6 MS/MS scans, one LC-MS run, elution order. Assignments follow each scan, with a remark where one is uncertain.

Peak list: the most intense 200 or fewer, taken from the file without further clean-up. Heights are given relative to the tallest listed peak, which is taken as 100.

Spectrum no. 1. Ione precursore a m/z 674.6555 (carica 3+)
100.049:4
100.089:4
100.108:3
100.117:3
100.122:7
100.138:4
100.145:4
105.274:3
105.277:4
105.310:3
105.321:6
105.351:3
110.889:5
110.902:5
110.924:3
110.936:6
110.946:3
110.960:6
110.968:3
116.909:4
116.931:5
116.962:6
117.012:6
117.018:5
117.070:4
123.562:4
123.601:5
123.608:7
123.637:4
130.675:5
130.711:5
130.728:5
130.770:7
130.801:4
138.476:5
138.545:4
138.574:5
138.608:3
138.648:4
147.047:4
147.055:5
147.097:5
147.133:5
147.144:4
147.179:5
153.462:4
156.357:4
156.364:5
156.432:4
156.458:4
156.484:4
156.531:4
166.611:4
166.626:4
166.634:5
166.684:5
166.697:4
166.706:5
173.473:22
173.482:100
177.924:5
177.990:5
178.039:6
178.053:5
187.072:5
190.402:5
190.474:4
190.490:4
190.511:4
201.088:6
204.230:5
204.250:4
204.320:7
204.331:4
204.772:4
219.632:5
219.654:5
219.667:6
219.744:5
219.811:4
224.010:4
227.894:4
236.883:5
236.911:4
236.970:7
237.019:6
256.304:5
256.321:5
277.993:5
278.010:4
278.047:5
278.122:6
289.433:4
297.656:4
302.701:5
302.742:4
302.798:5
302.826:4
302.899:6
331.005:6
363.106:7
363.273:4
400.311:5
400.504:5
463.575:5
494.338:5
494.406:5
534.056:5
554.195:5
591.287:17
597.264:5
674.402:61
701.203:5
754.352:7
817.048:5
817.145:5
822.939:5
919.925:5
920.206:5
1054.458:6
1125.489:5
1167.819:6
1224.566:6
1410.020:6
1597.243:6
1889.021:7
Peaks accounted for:
- y6, 591.287
- y7 +Y, 754.352
- y10 +GEN, 1054.458
- y11 +A, 1125.489
- y12 +V, 1224.566
- b2 +AE, 201.088
Ranked matches:
1. AEAAAN[+0.9840]GVIVAGENYGQGSSR, 80%
2. anything else, 20%
Observed mass: 2020.945 Da

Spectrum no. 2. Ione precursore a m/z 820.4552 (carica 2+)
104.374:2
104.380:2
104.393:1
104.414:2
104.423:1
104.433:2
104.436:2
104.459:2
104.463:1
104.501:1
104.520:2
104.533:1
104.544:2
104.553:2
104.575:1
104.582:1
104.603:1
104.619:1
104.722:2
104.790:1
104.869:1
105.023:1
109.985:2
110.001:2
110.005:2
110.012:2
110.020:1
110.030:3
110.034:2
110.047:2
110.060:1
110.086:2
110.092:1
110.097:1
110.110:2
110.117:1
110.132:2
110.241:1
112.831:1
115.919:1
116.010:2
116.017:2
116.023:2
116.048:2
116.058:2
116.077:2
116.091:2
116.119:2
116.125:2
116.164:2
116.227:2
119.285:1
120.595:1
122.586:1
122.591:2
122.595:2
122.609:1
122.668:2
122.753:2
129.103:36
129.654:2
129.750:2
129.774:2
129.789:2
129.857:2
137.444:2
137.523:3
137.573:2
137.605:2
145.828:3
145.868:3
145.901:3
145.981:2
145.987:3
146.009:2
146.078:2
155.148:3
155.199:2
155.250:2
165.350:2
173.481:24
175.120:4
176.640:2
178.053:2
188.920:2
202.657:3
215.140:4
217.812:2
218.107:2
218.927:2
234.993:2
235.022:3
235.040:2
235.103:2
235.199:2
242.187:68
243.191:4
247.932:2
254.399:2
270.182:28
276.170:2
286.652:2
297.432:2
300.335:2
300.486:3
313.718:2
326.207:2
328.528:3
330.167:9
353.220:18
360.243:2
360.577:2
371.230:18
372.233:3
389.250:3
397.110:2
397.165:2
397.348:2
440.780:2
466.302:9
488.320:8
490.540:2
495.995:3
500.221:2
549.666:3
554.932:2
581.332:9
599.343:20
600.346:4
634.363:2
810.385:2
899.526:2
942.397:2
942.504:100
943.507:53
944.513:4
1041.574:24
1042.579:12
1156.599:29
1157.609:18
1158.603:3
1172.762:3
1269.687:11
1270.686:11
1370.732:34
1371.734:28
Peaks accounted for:
- y1 +R, 175.120
- y2 +T, 276.170
- y3 +I, 389.250
- y4 +V, 488.320
- y8, 942.504
- y9 +V, 1041.574
- y10 +D, 1156.599
- y11 +L, 1269.687
- y12 +T, 1370.732
- b2 +[+57.0215]-VL, 270.182
- b3 +T, 371.230
- b5 +LD, 599.343
- b3-H2O, 353.220
- b4-H2O, 466.302
- b5-H2O, 581.332
- a1, 129.103
- a2, 242.187
- internal-LT, 215.140
- internal-TLD, 330.167
- a2 iso1, 243.191
- b3 iso1, 372.233
- b5 iso1, 600.346
- y8 iso1, 943.507
- y8 iso2, 944.513
- y9 iso1, 1042.579
- y10 iso1, 1157.609
- y10 iso2, 1158.603
- y11 iso1, 1270.686
- y12 iso1, 1371.734
Ranked matches:
1. [+57.0215]-VLTLDVPNQDVITR, 65%
2. anything else, 35%
Observed mass: 1638.896 Da

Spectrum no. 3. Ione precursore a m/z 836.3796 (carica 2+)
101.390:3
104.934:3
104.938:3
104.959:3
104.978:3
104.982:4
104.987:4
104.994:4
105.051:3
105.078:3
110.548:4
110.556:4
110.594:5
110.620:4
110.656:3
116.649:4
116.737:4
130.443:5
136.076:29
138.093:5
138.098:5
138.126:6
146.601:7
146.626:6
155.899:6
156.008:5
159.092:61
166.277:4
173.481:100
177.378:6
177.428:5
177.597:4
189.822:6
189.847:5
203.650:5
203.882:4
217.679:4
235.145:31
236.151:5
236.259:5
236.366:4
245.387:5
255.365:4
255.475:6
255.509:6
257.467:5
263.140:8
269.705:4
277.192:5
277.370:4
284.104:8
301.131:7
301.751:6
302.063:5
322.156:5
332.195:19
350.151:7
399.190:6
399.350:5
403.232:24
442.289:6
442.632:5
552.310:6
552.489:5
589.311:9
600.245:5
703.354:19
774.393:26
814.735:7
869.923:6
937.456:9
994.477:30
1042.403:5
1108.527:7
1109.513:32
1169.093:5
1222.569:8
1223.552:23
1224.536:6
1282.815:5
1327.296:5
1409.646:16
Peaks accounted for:
- y3 +GQK, 332.195
- y4 +A, 403.232
- y5 +W, 589.311
- y6 +N, 703.354
- y7 +A, 774.393
- y8 +Y, 937.456
- y9 +G, 994.477
- y10 +N[+0.9840], 1109.513
- y11 +N, 1223.552
- b2 +VY, 263.140
- a2, 235.145
- internal-WN, 301.131
- internal-YW-CO, 322.156
- internal-YW, 350.151
- Y immonium, 136.076
- W immonium, 159.092
- a2 iso1, 236.151
Ranked matches:
1. VYWNN[+0.9840]GYANWAGQK, 90%
2. VYWN[+0.9840]NGYANWAGQK, 5%
Mods: deamidation on N5
Precursor error: -1.9 ppm
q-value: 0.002
Organism: Nitratidesulfovibrio vulgaris
Observed mass: 1670.745 Da
Order not shown by the fragments: V1-Y2, G12-K14

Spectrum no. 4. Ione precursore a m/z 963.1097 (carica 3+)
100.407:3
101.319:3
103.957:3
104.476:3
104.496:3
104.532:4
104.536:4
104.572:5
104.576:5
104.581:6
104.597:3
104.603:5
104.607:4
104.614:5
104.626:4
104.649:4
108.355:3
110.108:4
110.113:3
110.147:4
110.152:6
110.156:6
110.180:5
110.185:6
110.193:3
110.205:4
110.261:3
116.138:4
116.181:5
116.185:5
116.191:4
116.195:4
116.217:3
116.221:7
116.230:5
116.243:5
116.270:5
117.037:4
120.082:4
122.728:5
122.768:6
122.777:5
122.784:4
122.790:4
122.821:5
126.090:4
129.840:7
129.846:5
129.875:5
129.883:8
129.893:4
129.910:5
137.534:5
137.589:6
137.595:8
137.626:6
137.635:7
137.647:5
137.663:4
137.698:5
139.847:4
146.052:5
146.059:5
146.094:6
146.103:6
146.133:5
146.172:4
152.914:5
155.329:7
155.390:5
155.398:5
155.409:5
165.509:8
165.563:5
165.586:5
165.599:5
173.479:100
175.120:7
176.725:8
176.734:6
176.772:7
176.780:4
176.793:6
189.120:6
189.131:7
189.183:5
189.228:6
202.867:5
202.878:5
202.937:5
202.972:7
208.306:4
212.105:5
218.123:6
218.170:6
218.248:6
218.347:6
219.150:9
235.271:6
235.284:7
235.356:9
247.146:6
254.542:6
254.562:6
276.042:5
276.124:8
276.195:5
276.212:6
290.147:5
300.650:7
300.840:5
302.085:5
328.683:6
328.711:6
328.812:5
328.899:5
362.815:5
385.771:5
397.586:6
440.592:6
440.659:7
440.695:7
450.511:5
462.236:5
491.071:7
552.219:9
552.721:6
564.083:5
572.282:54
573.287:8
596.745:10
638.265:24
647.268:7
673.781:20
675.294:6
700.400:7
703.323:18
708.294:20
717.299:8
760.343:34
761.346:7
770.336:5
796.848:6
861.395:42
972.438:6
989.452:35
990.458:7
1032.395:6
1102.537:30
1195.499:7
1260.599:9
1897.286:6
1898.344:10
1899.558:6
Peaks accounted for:
- y1 +R, 175.120
- y2 +D, 290.147
- y5 +PNA, 572.282
- y6 +M, 703.323
- y7 +G, 760.343
- y8 +T, 861.395
- y9 +Q, 989.452
- y10 +L, 1102.537
- y12 +SA, 1260.599
- b2 +FV, 247.146
- a2, 219.150
- F immonium, 120.082
- y5 iso1, 573.287
- y7 iso1, 761.346
- y9 iso1, 990.458
Ranked matches:
1. FVP[+15.9949]GGGTDYDDATAATASALQTGMPNADR with an M+1 precursor, 55%
2. anything else, 45%
Observed mass: 2886.307 Da (M+1 peak)

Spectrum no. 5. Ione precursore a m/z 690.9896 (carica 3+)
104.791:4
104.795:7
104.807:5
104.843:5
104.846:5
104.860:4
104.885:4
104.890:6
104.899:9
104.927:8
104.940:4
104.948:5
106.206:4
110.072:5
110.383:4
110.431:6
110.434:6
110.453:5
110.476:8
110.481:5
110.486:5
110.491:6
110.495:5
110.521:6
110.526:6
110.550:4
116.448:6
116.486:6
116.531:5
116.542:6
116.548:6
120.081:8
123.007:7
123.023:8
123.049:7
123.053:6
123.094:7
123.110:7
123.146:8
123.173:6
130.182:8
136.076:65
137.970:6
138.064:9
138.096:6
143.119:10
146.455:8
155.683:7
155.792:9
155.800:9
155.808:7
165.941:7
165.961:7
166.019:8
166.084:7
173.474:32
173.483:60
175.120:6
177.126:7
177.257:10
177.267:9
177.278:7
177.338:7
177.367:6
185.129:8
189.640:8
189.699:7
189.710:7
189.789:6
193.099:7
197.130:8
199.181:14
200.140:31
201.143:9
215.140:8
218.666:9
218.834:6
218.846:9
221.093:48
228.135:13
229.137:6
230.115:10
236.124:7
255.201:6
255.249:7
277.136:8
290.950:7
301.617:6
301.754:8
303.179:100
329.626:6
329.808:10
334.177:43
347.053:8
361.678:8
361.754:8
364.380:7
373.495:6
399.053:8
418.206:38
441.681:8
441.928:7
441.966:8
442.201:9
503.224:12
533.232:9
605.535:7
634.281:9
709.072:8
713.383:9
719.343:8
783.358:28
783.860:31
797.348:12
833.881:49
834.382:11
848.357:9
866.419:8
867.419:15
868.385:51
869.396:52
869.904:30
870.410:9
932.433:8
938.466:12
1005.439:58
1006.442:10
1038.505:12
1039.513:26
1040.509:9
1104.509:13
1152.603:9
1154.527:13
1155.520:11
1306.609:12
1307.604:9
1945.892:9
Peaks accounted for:
- y1 +R, 175.120
- y2 +Q, 303.179
- y3 +D, 418.206
- y4 +N[+0.9840], 533.232
- y5 +T, 634.281
- y6 +Y, 797.348
- y7 +A, 868.385
- y8 +H, 1005.439
- y8++, 503.224
- y9 +V, 1104.509
- y11 +TT, 1306.609
- y14++ +GAM, 783.358
- y15++ +T, 833.881
- y16++ +A, 869.396
- b2 +YG, 221.093
- b3 +I, 334.177
- b9, 866.419
- b14++, 719.343
- a2, 193.099
- internal-IA, 185.129
- internal-ATG, 230.115
- H immonium, 110.072
- Y immonium, 136.076
- y14++ iso1, 783.860
- y15++ iso1, 834.382
- y16++ iso1, 869.904
- y16++ iso2, 870.410
- y8 iso1, 1006.442
- y11 iso1, 1307.604
Ranked matches:
1. YGIATGAMTTVHAYTN[+0.9840]DQR, 99%
Mods: deamidation on N16
Precursor error: -0.3 ppm
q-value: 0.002
Organism: Nitratidesulfovibrio vulgaris
Observed mass: 2069.947 Da
Order not shown by the fragments: Y1-G2, G6-M8

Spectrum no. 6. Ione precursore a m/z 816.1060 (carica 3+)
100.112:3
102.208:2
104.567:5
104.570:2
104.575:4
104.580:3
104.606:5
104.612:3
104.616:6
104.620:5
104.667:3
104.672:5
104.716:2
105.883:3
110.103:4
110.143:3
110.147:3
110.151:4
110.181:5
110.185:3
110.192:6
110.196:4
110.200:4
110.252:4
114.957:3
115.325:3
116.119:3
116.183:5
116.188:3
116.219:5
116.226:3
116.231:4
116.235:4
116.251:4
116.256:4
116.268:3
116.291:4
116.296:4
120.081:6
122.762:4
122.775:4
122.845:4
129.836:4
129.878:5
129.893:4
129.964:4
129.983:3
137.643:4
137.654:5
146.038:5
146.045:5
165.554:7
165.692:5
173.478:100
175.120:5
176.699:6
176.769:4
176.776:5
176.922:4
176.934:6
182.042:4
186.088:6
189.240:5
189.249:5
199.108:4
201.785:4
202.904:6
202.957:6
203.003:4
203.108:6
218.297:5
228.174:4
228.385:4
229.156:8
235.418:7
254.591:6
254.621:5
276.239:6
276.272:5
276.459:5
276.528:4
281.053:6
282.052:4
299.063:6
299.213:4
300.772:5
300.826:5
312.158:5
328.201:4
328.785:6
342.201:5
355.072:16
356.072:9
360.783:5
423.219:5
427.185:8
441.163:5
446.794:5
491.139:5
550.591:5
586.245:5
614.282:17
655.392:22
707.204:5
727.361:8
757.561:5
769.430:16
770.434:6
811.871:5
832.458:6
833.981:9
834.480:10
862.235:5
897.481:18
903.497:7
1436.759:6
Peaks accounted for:
- y1 +R, 175.120
- y6, 655.392
- y6++, 328.201
- y7 +N, 769.430
- y13, 1436.759
- b2 +[+57.0215]-GA, 186.088
- b6, 614.282
- b7 +L, 727.361
- b9 +IG, 897.481
- y7 iso1, 770.434
Ranked matches:
1. [+57.0215]-GAVEEALIGIPVDDIQNPVNVAR, 40%
2. anything else, 60%
Observed mass: 2445.296 Da

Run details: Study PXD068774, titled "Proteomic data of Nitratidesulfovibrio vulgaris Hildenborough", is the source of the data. Biological source: Nitratidesulfovibrio vulgaris str. Hildenborough. The enzyme used for digestion was trypsin. The mass spectrometer used was Orbitrap Fusion, with HCD as the fragmentation method.